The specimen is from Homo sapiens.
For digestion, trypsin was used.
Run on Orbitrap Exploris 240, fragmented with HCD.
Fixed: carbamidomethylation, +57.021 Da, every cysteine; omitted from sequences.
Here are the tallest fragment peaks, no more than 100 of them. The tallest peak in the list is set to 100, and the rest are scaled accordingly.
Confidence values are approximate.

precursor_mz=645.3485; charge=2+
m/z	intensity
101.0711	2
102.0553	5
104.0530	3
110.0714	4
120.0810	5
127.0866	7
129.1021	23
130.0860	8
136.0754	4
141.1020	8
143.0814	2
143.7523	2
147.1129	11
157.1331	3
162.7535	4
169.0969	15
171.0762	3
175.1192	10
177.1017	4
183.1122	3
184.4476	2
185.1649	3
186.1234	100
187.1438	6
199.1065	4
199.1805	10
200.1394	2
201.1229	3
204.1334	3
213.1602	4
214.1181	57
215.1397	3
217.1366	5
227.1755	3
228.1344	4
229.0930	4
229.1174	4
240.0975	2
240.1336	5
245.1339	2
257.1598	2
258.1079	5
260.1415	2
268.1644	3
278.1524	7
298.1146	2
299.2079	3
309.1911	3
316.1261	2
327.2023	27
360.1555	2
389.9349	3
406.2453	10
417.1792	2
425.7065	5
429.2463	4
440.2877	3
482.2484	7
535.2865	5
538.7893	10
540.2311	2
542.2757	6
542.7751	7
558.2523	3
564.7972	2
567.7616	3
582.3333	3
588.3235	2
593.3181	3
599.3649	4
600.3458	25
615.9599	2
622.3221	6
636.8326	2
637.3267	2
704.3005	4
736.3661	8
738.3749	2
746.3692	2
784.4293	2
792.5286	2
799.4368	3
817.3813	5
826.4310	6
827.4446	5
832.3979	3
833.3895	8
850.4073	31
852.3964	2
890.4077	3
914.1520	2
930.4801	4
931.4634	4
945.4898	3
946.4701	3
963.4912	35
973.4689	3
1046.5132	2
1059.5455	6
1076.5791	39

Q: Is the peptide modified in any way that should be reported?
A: No.

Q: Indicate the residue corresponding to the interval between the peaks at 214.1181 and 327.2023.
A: The distance between the peaks is 113.0842, which fits the residue mass of leucine or isoleucine (L/I), 113.0841.

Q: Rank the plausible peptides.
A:
1) NVLLNNSEKMK (confident)

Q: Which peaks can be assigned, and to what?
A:
a2: 186.1234
b2: 214.1181
y9: 1076.5791
y8: 963.4912
y7: 850.4073
b3: 327.2023
y1-H2O: 129.1021
y1: 147.1129
y9 2+: 538.7893
int. LL-CO: 199.1805
y3: 406.2453
y1-NH3: 130.0860
y7-NH3: 833.3895
y6: 736.3661
y2: 278.1524
y8 2+: 482.2484
y5: 622.3221
y9-NH3: 1059.5455
imm E: 102.0553
y4: 535.2865
y7 2+: 425.7065
int. VL: 213.1602
int. LN: 228.1344
int. NN: 229.0930
imm M: 104.0530
int. VL-CO: 185.1649
int. LL: 227.1755
y8-H2O: 945.4898
b3-H2O: 309.1911
a3: 299.2079
y8-NH3: 946.4701
y7-H2O: 832.3979
b4: 440.2877
y10 2+: 588.3235
int. NNS: 316.1261
int. LN-CO: 200.1394
y2-H2O: 260.1415
b7-NH3: 738.3749
p-NH3 2+: 636.8326
int. NNS-H2O: 298.1146

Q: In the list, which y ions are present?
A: y1, y2, y3, y4, y5, y6, y7, y8, y9 and y10.

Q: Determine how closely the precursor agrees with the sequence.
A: We calculate m/z 645.3477, so the error is +1.2 ppm.